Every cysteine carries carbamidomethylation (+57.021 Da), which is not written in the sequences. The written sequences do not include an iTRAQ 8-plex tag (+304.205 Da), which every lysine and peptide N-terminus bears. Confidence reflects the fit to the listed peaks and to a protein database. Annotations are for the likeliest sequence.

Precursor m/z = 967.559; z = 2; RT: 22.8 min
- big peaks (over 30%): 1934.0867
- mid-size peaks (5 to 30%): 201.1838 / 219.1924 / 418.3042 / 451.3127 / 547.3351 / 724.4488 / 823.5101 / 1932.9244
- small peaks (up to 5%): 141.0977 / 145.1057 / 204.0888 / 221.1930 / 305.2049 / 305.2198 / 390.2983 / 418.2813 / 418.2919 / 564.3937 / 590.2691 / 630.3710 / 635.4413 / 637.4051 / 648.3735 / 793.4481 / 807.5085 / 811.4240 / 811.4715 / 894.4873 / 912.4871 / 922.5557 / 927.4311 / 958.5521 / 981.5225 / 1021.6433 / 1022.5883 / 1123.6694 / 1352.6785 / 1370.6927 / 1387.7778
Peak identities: 390.30: a1, 418.29: b1, 451.31: y1, 547.34: b2, 564.39: y2, 630.37: b3-H2O, 635.44: y3, 648.37: b3, 793.45: b4-H2O, 807.51: y5, 894.49: b5-H2O, 912.49: b5, 958.55: precursor-H2O^2+, 981.52: b6-H2O, 1022.59: y7, 1123.67: y8, 1352.68: b10-H2O, 1370.69: b10, 1387.78: y10, 1934.09: precursor
Potential peptides:
#1 IETYTSQATALK | secure, 99%
Mods: only the fixed ones
Theoretical neutral mass: 1933.0982 Da
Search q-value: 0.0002
Protein match: ubiquitinyl hydrolase 1 (Ahy_A05g021852, A0A444YX62)
Location: 294-305
Taxon: Arachis hypogaea
Neutral mass: 1933.103 Da
Residues whose order the peaks leave open: S6-Q7, A8-T9

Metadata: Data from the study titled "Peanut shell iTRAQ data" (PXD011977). Taxon: Arachis hypogaea. Recorded for this sample: run type: fraction series; material: shell; extract: high-pH reversed-phase peptide fraction; itraq channels: mixed treatment conditions. The digesting enzyme was trypsin. Which instrument? TripleTOF 5600.